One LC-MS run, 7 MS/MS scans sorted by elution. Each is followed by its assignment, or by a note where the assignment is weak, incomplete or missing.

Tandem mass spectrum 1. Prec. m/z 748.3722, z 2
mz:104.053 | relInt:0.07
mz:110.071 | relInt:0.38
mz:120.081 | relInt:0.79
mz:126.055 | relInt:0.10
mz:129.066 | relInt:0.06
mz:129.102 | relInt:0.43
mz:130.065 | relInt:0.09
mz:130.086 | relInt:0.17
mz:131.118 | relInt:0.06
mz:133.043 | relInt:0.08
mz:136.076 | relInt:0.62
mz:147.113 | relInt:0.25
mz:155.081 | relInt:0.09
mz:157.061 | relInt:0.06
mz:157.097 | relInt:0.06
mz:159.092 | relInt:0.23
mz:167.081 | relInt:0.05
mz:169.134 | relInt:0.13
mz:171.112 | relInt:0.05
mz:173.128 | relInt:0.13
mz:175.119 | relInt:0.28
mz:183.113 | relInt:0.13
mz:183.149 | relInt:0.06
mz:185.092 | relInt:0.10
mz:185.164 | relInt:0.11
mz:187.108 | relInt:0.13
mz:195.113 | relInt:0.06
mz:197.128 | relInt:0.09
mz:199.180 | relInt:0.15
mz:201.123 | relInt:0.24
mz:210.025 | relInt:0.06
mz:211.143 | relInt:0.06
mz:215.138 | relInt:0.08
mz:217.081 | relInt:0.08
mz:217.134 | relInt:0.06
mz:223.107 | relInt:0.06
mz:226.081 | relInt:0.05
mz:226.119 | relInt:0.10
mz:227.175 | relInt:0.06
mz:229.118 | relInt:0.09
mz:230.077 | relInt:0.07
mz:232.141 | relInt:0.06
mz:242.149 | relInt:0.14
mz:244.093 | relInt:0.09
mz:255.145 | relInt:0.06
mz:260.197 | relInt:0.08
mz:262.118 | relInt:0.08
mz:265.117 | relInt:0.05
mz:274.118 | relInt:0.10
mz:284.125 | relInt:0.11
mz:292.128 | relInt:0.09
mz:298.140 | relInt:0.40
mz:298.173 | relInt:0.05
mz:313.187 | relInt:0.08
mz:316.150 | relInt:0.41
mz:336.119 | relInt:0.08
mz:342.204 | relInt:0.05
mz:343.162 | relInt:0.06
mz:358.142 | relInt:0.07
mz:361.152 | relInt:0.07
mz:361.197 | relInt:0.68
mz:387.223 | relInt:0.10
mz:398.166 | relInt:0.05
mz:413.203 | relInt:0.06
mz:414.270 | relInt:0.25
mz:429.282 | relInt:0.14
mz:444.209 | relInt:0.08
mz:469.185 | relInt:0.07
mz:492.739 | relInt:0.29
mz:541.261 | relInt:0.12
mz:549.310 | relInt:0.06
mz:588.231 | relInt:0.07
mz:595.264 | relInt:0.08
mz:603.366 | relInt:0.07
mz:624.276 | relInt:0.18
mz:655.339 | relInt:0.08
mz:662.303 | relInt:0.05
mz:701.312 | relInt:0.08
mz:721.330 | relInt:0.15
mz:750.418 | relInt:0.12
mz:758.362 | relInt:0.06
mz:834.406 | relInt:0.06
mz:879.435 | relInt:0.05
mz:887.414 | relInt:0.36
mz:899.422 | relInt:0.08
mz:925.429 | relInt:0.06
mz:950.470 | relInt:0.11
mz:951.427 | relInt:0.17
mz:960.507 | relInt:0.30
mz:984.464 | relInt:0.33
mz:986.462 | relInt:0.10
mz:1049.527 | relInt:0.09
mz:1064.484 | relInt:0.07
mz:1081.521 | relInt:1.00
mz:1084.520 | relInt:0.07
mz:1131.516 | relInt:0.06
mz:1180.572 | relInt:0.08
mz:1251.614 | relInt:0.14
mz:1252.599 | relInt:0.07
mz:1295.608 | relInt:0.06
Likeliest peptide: unassigned

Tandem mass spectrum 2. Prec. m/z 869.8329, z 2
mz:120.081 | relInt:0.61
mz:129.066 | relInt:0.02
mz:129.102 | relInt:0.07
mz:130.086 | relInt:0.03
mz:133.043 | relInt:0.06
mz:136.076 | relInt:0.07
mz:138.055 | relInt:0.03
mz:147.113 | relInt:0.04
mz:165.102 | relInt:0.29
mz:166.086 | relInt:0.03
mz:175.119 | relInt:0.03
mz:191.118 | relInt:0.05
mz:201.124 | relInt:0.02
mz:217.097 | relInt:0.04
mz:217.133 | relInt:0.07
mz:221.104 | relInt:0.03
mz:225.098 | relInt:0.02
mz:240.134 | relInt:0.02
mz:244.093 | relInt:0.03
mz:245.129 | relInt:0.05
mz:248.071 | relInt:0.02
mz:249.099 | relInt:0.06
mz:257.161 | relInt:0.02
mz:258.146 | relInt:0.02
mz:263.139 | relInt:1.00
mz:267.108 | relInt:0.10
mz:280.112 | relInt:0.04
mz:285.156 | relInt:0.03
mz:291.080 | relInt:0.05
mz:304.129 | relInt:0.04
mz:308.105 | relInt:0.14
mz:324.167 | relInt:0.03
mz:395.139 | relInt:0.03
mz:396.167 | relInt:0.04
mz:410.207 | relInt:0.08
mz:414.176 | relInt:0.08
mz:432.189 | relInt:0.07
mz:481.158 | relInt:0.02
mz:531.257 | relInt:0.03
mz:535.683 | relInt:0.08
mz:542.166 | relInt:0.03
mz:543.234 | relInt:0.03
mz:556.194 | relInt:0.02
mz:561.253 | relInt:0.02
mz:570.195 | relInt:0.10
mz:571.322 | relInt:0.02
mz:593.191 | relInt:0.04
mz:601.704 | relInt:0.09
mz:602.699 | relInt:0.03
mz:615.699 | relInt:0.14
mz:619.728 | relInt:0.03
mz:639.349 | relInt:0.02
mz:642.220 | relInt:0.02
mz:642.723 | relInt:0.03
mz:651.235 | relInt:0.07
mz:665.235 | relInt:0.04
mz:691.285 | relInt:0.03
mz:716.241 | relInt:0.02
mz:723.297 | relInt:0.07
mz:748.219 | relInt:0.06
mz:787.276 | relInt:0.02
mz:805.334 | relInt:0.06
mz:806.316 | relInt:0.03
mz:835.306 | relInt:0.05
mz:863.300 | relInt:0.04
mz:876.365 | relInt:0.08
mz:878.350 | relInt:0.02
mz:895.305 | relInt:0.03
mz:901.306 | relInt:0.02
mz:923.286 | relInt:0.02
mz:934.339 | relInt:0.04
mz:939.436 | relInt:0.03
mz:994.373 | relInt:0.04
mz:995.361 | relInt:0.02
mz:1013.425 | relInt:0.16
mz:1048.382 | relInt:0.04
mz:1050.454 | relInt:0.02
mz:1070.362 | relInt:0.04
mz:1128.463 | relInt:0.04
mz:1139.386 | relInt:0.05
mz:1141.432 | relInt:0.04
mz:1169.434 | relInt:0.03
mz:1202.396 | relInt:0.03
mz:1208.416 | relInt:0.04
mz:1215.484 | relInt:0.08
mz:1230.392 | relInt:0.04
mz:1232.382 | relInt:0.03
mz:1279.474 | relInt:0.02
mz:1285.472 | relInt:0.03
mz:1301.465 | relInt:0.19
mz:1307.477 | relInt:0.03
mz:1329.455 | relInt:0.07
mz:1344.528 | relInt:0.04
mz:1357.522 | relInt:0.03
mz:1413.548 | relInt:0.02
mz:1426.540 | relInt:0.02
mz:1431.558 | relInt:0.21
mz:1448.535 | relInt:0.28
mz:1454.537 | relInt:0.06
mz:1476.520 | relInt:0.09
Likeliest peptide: no reliable match

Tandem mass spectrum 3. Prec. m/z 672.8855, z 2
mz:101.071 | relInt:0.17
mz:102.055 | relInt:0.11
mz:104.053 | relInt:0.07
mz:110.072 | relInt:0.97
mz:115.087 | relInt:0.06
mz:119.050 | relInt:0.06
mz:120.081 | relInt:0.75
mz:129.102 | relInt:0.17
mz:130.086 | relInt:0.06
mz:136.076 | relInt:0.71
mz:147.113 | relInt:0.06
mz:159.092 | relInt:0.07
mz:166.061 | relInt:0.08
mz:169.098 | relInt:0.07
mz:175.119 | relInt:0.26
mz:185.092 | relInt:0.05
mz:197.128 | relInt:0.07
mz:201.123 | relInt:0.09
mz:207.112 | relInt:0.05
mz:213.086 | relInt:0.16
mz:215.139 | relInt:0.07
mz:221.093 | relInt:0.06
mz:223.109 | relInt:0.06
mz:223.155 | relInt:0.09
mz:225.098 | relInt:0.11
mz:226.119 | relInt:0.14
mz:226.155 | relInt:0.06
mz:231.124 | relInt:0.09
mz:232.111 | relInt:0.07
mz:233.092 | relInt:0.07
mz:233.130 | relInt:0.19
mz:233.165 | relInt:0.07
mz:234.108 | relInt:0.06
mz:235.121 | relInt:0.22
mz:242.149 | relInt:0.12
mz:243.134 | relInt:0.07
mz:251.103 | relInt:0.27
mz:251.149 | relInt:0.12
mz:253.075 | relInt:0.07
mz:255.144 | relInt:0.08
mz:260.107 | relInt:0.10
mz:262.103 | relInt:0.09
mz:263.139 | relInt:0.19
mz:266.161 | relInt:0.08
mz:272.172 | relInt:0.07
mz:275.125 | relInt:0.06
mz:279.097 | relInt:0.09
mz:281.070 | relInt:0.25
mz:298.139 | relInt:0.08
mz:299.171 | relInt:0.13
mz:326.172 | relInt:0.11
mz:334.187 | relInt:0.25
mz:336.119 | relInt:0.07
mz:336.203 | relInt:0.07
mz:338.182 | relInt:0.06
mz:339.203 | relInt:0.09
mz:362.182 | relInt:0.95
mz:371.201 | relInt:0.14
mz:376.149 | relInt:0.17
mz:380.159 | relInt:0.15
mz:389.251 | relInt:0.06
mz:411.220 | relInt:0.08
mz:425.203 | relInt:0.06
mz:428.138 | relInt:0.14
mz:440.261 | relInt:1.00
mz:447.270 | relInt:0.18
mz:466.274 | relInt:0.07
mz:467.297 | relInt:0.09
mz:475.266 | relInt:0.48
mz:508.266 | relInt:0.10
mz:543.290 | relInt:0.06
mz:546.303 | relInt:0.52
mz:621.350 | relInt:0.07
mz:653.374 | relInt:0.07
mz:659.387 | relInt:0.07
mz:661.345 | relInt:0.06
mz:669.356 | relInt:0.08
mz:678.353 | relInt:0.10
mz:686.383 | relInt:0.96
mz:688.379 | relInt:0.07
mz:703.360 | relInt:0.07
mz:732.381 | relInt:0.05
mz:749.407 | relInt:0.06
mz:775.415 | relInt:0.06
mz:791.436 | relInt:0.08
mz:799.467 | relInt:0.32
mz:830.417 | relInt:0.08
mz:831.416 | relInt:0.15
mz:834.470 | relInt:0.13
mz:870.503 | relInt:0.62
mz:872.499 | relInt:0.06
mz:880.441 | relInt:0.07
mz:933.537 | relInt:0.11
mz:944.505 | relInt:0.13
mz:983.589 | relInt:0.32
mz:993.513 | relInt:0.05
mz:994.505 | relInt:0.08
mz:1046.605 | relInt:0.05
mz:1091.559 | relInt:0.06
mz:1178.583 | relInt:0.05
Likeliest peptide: unknown

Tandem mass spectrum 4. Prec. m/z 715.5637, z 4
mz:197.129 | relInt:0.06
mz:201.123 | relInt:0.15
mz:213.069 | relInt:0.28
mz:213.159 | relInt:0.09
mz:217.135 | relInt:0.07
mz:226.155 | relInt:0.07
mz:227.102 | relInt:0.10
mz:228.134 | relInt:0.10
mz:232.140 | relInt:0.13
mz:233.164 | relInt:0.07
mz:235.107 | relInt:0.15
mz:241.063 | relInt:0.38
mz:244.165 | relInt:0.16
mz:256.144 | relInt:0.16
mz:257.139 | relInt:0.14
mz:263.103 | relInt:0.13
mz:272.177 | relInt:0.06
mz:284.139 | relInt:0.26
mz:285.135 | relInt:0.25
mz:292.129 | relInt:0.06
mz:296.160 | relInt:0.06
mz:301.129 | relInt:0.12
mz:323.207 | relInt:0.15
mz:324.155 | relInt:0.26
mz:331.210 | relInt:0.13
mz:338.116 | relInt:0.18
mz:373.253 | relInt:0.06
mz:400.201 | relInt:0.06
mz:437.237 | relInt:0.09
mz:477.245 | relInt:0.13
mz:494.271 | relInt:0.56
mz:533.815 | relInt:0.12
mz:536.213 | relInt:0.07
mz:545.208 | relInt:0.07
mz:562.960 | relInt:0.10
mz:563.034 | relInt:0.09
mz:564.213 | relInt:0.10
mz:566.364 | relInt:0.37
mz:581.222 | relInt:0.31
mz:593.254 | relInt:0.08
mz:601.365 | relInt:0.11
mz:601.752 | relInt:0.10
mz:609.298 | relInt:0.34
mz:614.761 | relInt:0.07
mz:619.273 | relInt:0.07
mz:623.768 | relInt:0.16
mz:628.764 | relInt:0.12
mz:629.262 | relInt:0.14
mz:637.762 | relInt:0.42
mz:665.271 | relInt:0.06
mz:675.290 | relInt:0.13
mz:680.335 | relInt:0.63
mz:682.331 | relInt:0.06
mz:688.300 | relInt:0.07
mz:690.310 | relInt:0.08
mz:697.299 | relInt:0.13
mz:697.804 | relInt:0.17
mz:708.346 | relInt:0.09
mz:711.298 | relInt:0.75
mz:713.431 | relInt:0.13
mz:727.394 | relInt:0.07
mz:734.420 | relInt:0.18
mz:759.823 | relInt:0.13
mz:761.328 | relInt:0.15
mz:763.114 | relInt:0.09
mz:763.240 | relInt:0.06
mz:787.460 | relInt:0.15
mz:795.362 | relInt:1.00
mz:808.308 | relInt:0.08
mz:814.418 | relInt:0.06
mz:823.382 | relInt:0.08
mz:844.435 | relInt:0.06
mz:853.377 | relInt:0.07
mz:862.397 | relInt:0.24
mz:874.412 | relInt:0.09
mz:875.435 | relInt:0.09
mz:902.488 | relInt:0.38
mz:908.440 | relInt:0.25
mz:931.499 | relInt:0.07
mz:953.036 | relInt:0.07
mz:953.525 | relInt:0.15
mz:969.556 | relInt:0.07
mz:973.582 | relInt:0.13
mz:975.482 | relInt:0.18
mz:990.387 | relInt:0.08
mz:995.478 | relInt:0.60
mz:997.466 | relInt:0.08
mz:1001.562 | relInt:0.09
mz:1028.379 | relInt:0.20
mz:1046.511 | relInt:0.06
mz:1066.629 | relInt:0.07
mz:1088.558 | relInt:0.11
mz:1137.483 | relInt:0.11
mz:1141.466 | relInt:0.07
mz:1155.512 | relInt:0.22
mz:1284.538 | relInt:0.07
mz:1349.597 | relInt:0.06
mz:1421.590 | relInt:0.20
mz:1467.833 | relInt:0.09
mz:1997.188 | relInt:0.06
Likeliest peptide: not identified

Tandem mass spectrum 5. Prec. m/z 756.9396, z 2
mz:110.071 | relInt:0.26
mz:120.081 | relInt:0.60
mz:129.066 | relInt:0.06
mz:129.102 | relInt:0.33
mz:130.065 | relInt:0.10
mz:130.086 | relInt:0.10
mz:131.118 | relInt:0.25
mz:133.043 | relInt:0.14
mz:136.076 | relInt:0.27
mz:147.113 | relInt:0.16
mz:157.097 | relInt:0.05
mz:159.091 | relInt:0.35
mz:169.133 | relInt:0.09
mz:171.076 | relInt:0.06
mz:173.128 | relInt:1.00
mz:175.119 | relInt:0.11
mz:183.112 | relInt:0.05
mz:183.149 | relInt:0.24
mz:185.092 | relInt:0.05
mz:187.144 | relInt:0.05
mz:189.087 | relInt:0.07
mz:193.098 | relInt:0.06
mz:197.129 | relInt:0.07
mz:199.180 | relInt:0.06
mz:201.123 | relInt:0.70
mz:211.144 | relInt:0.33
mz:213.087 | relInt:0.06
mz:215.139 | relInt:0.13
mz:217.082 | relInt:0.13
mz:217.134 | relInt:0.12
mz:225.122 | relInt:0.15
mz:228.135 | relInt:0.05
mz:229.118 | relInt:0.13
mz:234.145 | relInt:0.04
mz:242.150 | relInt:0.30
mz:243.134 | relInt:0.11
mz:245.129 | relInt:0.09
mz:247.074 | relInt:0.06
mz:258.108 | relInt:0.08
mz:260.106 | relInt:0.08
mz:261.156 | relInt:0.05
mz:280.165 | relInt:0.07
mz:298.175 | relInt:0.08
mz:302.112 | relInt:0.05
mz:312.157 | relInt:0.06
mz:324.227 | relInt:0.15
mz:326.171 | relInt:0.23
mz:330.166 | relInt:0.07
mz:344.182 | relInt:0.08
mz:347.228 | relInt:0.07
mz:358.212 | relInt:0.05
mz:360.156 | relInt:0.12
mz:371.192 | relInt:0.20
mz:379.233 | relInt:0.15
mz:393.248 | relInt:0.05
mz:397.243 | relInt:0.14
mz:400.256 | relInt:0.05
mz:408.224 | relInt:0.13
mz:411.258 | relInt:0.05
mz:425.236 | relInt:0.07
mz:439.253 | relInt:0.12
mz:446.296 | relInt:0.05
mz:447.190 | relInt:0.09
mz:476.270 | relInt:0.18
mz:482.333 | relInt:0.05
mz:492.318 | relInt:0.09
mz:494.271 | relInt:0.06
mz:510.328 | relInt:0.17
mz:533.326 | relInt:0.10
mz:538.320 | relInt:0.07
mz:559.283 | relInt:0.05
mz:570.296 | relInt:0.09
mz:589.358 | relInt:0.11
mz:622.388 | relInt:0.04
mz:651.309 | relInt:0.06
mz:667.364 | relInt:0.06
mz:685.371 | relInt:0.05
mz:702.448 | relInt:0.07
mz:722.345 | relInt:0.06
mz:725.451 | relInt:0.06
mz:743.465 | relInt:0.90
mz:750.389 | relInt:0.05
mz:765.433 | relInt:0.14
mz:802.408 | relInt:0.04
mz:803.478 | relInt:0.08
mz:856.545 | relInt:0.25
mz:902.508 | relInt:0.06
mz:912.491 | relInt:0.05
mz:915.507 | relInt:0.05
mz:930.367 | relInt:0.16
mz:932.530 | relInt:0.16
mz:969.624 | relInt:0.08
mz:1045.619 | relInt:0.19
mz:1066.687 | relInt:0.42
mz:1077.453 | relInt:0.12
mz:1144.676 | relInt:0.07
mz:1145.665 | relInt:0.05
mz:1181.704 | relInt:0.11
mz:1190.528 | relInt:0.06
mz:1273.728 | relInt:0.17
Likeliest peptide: no peptide assigned
Part of the spectrum fits: LQEVIETLLSLEK, 2+, precursor 757.94. Ions: y1 147.113, b2 242.150, b3 371.192, y4 476.270, y5 589.358, y8 932.530, y9 1045.619, y10 1144.676, y11 1273.728

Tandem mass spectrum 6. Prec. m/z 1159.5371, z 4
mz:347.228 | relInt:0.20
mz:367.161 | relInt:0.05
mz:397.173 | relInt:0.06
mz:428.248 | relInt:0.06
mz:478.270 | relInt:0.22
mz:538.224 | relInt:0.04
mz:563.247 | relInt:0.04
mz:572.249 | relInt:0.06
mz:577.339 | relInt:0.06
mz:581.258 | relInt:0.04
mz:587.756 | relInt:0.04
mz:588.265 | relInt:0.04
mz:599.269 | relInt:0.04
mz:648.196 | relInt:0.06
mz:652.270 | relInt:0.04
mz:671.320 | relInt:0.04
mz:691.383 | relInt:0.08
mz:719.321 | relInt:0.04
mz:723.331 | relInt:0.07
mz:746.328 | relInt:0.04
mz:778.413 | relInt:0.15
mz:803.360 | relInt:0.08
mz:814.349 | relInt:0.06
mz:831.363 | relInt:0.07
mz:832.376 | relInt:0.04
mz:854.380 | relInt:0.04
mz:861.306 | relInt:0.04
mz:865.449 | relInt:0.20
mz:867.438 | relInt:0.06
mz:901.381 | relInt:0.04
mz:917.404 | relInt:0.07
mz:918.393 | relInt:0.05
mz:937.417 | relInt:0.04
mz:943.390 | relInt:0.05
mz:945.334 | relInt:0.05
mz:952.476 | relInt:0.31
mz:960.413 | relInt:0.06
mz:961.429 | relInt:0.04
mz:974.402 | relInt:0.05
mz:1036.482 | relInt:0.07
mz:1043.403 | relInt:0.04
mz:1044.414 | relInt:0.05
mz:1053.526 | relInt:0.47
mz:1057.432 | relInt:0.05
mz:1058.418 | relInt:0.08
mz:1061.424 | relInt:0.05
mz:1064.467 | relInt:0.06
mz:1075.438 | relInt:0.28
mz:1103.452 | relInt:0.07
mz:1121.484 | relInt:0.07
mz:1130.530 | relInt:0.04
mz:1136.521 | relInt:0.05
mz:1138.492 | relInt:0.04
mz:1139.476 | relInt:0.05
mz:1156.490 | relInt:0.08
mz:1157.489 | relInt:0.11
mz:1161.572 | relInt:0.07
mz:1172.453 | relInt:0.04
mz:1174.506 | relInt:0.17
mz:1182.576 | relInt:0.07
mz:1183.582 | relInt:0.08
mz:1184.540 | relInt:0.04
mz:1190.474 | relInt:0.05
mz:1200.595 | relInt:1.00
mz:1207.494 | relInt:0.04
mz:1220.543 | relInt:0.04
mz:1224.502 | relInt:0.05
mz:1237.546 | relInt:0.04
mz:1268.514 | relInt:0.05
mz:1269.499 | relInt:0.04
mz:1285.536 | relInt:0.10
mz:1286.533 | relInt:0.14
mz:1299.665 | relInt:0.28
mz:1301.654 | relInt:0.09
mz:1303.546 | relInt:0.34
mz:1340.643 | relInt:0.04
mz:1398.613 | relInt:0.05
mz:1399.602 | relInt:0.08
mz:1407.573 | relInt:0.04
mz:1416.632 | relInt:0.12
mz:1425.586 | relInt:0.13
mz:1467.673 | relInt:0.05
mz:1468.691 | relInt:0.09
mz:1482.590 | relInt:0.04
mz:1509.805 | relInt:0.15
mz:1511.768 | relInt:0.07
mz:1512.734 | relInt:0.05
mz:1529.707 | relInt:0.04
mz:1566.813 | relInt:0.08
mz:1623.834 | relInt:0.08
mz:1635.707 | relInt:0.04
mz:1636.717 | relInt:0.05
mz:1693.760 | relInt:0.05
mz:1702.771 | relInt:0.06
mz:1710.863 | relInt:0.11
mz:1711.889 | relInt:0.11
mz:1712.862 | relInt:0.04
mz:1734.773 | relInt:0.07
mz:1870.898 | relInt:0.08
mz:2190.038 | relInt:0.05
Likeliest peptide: unknown

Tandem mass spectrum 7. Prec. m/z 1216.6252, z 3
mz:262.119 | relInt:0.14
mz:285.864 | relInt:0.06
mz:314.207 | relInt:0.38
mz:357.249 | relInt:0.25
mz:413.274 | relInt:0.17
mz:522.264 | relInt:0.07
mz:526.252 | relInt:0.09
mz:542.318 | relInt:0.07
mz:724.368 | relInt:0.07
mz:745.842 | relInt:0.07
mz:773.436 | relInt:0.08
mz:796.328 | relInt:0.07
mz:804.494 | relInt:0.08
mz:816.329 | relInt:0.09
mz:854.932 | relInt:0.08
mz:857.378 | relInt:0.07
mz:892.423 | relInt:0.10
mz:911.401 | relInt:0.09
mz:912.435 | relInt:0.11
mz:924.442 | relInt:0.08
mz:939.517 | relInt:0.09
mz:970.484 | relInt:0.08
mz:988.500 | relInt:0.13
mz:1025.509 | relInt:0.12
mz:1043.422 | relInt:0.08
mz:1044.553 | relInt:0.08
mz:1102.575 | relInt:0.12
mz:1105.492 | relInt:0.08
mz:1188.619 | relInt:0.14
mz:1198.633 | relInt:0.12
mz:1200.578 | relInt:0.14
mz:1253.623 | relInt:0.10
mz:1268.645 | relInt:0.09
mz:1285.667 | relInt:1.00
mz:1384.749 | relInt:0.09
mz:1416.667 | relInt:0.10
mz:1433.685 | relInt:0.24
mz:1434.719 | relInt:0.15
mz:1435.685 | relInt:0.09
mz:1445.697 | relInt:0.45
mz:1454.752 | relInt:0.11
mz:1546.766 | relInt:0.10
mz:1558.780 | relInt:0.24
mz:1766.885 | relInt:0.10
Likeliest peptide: unidentified
Part of the spectrum fits: SLLVEPEGLEKEEIFNFLLC[Carbamidomethyl]PSGAEASESLPLK, 3+, precursor 1215.96. Ions: b3 314.207, y3 357.249, b4 413.274, b5 542.318, y7 773.436, y10 1044.553, y13 1285.667, y14 1445.697, y15 1558.780

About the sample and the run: Species of origin: Ovis aries. Sample details: strain: hair sheep. The protein sample was treated with trypsin for digestion. The experiment used Q Exactive Plus as its mass spectrometer.